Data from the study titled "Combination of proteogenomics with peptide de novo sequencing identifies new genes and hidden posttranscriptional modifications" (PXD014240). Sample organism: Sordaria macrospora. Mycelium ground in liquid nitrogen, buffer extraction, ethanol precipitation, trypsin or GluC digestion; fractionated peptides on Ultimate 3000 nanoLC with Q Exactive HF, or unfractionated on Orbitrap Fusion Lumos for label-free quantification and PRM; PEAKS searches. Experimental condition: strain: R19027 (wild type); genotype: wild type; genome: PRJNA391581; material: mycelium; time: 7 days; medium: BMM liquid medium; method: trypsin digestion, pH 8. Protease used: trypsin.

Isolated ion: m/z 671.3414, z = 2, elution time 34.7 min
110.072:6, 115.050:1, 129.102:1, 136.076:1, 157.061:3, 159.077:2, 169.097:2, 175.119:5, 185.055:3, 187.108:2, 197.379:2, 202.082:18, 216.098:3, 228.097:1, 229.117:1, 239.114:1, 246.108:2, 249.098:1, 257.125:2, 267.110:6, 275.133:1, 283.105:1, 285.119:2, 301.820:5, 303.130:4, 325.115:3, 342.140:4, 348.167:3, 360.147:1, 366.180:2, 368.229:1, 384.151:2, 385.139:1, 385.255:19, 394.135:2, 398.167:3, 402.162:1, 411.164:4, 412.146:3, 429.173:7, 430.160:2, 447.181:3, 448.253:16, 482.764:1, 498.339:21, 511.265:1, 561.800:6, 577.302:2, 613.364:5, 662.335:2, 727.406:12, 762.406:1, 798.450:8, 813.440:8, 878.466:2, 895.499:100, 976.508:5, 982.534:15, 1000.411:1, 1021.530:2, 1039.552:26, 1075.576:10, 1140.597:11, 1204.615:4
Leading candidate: SNTGSPANDLPLR (confidence 99%)
Modified residues: none; Molecular formula: C55H92N18O21; Bond coverage: 10 of 12; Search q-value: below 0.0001; Protein's organism: Sordaria macrospora; Observed mass: 1340.668 Da
Ions assigned: 159.077 is internal TG | 169.097 is internal PA | 175.119 is y1 | 185.055 is b2-NH3 | 202.082 is b2 | 216.098 is internal NT | 228.097 is internal TGS-H2O | 229.117 is internal DL | 246.108 is internal TGS | 275.133 is a3 | 285.119 is b3-H2O | 303.130 is b3 | 342.140 is b4-H2O | 360.147 is b4 | 368.229 is y3-NH3 | 385.255 is y3 | 398.167 is internal PAND | 429.173 is b5-H2O | 430.160 is b5-NH3 | 447.181 is b5 | 448.253 is y8(2+) | 482.764 is y9-H2O(2+) | 498.339 is y4 | 561.800 is y11-H2O(2+) | 613.364 is y5 | 662.335 is precursor-H2O(2+) | 727.406 is y6 | 798.450 is y7 | 878.466 is y8-NH3 | 895.499 is y8 | 982.534 is y9 | 1039.552 is y10 | 1140.597 is y11